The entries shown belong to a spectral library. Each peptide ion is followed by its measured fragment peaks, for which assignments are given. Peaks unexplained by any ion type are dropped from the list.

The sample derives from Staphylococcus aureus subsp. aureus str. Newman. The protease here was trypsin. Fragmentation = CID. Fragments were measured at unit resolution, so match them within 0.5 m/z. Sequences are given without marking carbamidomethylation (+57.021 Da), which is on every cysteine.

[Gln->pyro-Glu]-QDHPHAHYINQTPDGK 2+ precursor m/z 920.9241
364.2	13	b3
398.2	16	y4-H2O
416.3	51	y4
517.3	13	y5
598.3	58	b5
669.2	40	b6
670.4	18	b6 iso1
691.0	45	y12 2+
739.4	71	y13 2+
742.5	13	y7-NH3
759.6	31	y7
806.4	43	b7
807.8	100	y14 2+
872.5	47	y8
911.9	67	prec-H2O 2+
941.5	12	a8
969.5	58	b8
970.6	33	b8 iso1
1035.6	64	y9
1082.6	58	b9
1083.7	20	b9 iso1
1172.6	62	y10
1173.6	15	y10 iso1
1243.6	65	y11
1324.6	46	b11
1325.7	28	b11 iso1
1380.7	40	y12
1381.8	26	y12 iso1
1407.7	98	b12-H2O
1408.7	65	b12-H2O iso1
1425.7	49	b12
1426.8	21	b12 iso1
1477.7	21	y13
Estimated confidence: secure

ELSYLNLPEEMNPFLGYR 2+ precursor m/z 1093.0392
395.3	4	y3
588.4	4	b5-H2O
702.5	5	b6-H2O
703.4	5	b6-NH3
752.6	14	y6
805.6	4	a7
815.5	20	b7-H2O
833.5	13	b7
866.5	9	y7
930.4	5	b8
972.2	5	y16 2+
997.6	4	y8
1126.7	5	y9
1352.7	100	y11
1353.7	46	y11 iso1
1433.7	4	b12
1465.9	11	y12
1466.8	8	y12 iso1
1579.8	13	y13
1580.8	8	y13 iso1
Estimated confidence: secure

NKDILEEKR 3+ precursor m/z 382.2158
175.1	8	y1
216.9	44	y3 2+
226.2	9	b2-NH3
243.2	8	b2
272.2	21	y4-H2O 2+
281.3	5	y4 2+
303.2	10	y2
337.9	30	y5 2+
340.2	4	b3-H2O
341.2	6	b3-NH3
358.2	20	b3
376.5	65	prec-H2O 3+
394.3	45	y6 2+
432.3	23	y3
451.9	100	y7 2+
471.3	25	b4
472.3	4	b4 iso1
516.0	48	y8 2+
561.4	41	y4
562.3	6	y4 iso1
584.4	5	b5
674.5	6	y5
713.4	9	b6
Estimated confidence: secure

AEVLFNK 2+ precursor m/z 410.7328
147.1	3	y1
173.1	17	a2
201.0	36	b2
243.1	2	y2-H2O
300.1	20	b3
391.2	3	y3-NH3
401.6	24	prec-H2O 2+
521.3	39	y4
560.3	2	b5
620.4	100	y5
656.4	2	b6-H2O
Estimated confidence: secure

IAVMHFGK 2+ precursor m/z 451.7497
157.2	14	a2
185.2	25	b2
204.2	3	y2
284.3	9	b3
359.8	57	y6 2+
395.3	42	y7 2+
415.3	4	b4
442.6	9	prec-H2O 2+
488.3	19	y4
489.3	2	y4 iso1
552.3	7	b5
619.3	45	y5
620.3	9	y5 iso1
699.4	6	b6
718.4	100	y6
719.4	22	y6 iso1
756.3	3	b7
789.4	32	y7
790.5	6	y7 iso1
Estimated confidence: secure